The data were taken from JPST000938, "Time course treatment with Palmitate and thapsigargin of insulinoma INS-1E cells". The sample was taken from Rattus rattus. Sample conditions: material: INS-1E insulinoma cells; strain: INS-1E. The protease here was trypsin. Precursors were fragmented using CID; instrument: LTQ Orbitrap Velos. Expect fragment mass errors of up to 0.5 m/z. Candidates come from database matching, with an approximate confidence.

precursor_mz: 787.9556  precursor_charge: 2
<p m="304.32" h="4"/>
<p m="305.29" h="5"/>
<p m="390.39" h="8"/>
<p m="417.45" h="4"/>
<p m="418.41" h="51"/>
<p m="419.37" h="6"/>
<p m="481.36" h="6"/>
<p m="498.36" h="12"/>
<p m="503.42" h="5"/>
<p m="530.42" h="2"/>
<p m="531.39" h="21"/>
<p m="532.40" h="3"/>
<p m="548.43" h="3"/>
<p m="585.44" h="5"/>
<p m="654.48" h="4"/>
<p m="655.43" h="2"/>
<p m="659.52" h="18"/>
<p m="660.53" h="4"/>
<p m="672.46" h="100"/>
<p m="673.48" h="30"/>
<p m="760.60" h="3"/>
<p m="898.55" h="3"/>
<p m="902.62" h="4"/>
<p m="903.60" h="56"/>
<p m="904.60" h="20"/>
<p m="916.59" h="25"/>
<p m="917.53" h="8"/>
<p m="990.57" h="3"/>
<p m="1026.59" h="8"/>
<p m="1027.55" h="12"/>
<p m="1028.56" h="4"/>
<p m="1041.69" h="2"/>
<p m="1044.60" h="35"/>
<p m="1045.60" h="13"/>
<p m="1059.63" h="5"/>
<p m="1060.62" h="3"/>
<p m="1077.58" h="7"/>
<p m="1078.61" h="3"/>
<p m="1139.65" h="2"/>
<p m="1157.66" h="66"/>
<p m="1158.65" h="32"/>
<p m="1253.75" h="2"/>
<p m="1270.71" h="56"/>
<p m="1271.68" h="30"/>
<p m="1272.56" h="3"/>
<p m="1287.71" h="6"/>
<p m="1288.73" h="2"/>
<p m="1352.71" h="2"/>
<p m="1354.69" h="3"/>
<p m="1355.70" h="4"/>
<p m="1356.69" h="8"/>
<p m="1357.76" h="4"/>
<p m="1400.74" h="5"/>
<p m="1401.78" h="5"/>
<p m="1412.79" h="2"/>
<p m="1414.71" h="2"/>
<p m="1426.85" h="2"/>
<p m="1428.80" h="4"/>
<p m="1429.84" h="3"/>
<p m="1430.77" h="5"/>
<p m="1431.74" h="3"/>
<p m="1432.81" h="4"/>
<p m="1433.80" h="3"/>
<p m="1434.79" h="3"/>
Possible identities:
1. (itraq8)-LLQEDSSPLLR | 99%
Calculated mass: 1573.8982 Da
Share of listed intensity explained: 88%
Cleavages seen: 8 of 10
Source protein: Probable ATP-dependent RNA helicase DDX41 (Ddx41, A6KAR2)
Protein positions: 283-293
Precursor neutral mass: 1573.897 Da
Explained peaks: y6 (672.46), y10 (1157.66), b5 (903.60), b9-NH3 (1270.71), b1 (418.41), y9 (1044.60), y10 iso1 (1158.65), b9-NH3 iso1 (1271.68), y6 iso1 (673.48), y8 (916.59), b2 (531.39), b5 iso1 (904.60), b3 (659.52), y9 iso1 (1045.60), y9-NH3 (1027.55), y4 (498.36), a1 (390.39), y9-H2O (1026.59), y8 iso1 (917.53), b7 (1077.58), y4-NH3 (481.36), b9 (1287.71), b1 iso1 (419.37), a2 (503.42), b7-H2O (1059.63), b10 (1400.74), y5 (585.44), y9-NH3 iso1 (1028.56), y6-H2O (654.48), b3 iso1 (660.53), y8-H2O (898.55), b2 iso1 (532.40), b7 iso1 (1078.61), b6 (990.57), a4 (760.60), b9 iso1 (1288.73), y10-H2O (1139.65)